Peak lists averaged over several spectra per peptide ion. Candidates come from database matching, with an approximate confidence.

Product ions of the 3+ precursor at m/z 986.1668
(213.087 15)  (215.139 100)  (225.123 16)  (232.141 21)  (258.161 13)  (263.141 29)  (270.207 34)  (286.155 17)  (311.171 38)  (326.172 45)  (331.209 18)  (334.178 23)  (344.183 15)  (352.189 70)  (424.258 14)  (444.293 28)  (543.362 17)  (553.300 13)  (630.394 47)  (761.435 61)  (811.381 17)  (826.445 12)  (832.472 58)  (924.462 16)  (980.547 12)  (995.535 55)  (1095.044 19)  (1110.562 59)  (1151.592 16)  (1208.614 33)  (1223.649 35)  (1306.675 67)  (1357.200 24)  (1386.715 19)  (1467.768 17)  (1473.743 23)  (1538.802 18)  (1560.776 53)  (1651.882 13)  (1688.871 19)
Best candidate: EITPVN[Deamidated]IEEELKSSYLDYAMSVIVGR (prob. 0.99)
PTMs: deamidation on N6
Molecular formula: C131H210N30O45S
Matched intensity: 59%
Source protein: DNA gyrase subunit A (gyrA, P0AES4)
Position in protein: 7-32
Residues whose order the peaks leave open: E1-T3, P4-N6, E8-L11, G25-R26
What each peak is:
215.139,a2
225.123,b2-H2O
232.141,y2
326.172,b3-H2O
331.209,y3
344.183,b3
444.293,y4
543.362,y5
630.394,y6
761.435,y7
832.472,y8
995.535,y9
1095.044,y19 2+
1110.562,y10
1151.592,y20 2+
1223.649,y11
1386.715,y12
1473.743,y13
1560.776,y14
1688.871,y15

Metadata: Origin (species): Escherichia coli. The data were collected using HCD fragmentation.